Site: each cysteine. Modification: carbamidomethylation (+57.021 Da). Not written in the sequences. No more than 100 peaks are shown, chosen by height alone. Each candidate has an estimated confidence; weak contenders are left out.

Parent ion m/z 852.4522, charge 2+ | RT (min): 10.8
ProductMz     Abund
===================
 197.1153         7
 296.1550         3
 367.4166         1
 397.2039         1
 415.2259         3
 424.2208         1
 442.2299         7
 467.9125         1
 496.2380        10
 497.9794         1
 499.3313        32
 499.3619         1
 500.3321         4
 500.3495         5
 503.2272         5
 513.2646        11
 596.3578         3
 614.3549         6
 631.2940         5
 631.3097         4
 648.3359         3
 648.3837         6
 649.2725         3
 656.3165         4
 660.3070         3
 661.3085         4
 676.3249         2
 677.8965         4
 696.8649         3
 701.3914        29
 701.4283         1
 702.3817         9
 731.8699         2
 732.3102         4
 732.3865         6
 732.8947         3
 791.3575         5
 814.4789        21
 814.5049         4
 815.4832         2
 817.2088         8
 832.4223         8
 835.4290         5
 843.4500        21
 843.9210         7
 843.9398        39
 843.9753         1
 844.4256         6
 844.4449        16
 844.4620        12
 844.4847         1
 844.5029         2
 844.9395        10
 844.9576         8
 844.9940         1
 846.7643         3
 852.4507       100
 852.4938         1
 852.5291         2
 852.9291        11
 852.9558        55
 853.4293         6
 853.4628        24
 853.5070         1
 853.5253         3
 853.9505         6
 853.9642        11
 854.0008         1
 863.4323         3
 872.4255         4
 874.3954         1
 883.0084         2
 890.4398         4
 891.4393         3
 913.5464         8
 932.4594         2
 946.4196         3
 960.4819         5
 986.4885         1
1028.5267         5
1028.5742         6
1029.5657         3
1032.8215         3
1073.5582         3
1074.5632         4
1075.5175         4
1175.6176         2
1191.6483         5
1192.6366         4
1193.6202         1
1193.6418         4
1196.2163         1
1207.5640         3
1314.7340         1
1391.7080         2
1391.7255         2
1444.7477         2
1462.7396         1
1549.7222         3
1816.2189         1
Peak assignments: 499.3313 y4 | 614.3549 y5 | 701.3914 y6 | 814.4789 y7 | 913.5464 y8 | 1028.5742 y9 | 1191.6483 y10 | 1391.7080 y12 | 1462.7396 y13 | 731.8699 y13^2 | 442.2299 b4 | 513.2646 b5 | 676.3249 b6 | 791.3575 b7 | 890.4398 b8 | 596.3578 y5-18 | 1444.7477 y13-18 | 296.1550 b3-17 | 424.2208 b4-18 | 496.2380 b5-17 | 872.4255 b8-18 | 986.4885 b9-17 | 648.3359 a6 | 843.4500 precursor-18^2 | 843.9398 precursor-17^2 | 852.4507 precursor^2 | 500.3321 y4 isotope | 815.4832 y7 isotope | 844.4449 precursor-17^2 isotope | 891.4393 b8 isotope
Peptide matches:
* QIAEAYDVLSDPVKR (high)
Chemical formula: C75H122N20O25; Calculated mass: 1702.8890 Da; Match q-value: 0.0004; From protein: DnaJ homolog subfamily B member 13 (Dnajb13, Q80Y75); Location: 47-61; Species: Mus musculus; Precursor neutral mass: 1702.890 Da

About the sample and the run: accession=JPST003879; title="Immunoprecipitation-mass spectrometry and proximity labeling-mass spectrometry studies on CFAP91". Organism(s): Mus musculus. The study asks which proteins interact with or lie close to the radial spoke 3 protein CFAP91 in mouse testis and sperm. Testis lysates from wild-type mice and from Cfap91 knockout mice rescued with a CFAP91-BioID2-3xFLAG transgene were immunoprecipitated with anti-FLAG. Sperm from the same genotypes were biotin-labelled and streptavidin pull-downs were analysed by LC-MS/MS. Sample conditions: method: nanoLC-MS/MS, timsTOF Pro. The proteins had been digested by trypsin.